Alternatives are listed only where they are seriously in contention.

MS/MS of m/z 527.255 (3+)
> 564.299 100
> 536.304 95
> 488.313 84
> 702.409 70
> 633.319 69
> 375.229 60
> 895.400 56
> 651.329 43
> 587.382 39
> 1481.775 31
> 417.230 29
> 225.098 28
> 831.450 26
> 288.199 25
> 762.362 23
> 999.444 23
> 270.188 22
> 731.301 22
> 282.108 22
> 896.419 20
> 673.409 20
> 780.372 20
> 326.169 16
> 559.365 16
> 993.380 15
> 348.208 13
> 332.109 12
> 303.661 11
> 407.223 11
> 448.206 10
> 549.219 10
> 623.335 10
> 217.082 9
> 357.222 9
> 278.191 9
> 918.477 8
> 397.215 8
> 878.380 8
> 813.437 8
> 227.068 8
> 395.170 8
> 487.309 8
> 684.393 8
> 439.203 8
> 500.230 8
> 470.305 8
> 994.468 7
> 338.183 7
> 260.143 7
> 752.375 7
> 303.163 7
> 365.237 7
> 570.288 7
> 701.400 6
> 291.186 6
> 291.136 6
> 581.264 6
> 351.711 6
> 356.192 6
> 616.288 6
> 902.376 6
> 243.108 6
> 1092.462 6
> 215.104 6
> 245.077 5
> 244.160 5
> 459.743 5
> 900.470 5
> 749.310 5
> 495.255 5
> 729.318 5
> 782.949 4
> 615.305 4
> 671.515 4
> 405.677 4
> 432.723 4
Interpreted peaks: 288.199 is y2 | 375.229 is y3 | 488.313 is y4 | 587.382 is y5 | 702.409 is y6 | 351.711 is y6^2 | 831.450 is y7 | 918.477 is y8 | 459.743 is y8^2 | 291.186 is b2 | 348.208 is b3 | 749.310 is b6 | 993.380 is b8 | 1092.462 is b9 | 270.188 is y2-H2O | 357.222 is y3-H2O | 470.305 is y4-H2O | 684.393 is y6-H2O | 813.437 is y7-H2O | 407.223 is y7-H2O^2 | 900.470 is y8-H2O | 417.230 is b4-H3PO4 | 564.299 is b5-H3PO4 | 651.329 is b6-H3PO4 | 731.301 is b6-H2O | 326.169 is b6-H3PO4^2 | 780.372 is b7-H3PO4 | 895.400 is b8-H3PO4 | 448.206 is b8-H3PO4^2 | 994.468 is b9-H3PO4 | 215.104 is internal DV | 217.082 is internal SE | 225.098 is internal SH | 227.068 is internal ED-H2O | 245.077 is internal ED | 332.109 is internal SED | 338.183 is internal ISH
ID: R(+6)QGS(ph)FSEDVISHK(+4)
Assignment confidence: firm
Runners-up: none
Chemical formula: C57[13C]6H97[2H]4N20O25P
Theoretical neutral mass: 1578.7437 Da
Cleavages seen: 9 of 12
Protein match: Microtubule-actin cross-linking factor 1, isoforms 1/2/3/4/5 (MACF1, Q9UPN3)
Species: Homo sapiens
Order not fixed by the main ion series: R1-Q2, S4-F5, H12-K13

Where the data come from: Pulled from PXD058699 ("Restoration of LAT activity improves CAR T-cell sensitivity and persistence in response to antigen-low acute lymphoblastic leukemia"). This one is from Homo sapiens. Enzyme used for proteolysis: trypsin. Which instrument? Q Exactive HF-X. Peaks come from MaxQuant's processed lists, in which most multiply charged fragments are given as 1+.